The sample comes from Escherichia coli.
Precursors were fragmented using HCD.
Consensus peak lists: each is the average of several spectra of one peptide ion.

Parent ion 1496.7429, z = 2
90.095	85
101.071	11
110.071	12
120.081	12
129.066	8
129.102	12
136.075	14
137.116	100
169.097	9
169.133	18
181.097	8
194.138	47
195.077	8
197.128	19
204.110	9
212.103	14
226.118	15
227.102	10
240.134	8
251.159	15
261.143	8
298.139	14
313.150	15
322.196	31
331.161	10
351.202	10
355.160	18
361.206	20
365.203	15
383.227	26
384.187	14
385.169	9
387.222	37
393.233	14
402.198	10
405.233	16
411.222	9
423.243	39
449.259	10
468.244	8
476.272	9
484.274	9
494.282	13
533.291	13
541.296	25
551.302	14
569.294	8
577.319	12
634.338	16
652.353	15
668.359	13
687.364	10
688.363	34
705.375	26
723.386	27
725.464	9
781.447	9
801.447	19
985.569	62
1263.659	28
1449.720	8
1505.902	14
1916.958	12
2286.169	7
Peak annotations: a2+ (101.071) | imm F (120.081) | b2+ (129.066) | imm Y (136.075) | b4-NH3+ (298.139)
Ranked matches:
- AGGK[Deamidated]TQTAPVATPQ[Deamidated]ELADYDAIIFGTPTR[Deamidated], 20%
- AGGK[Deamidated]TQ[Deamidated]TAPVATPQ[Deamidated]ELADYDAIIFGTPTR, 20%
- AGGK[Deamidated]TQ[Deamidated]TAPVATPQELADYDAIIFGTPTR[Deamidated], 15%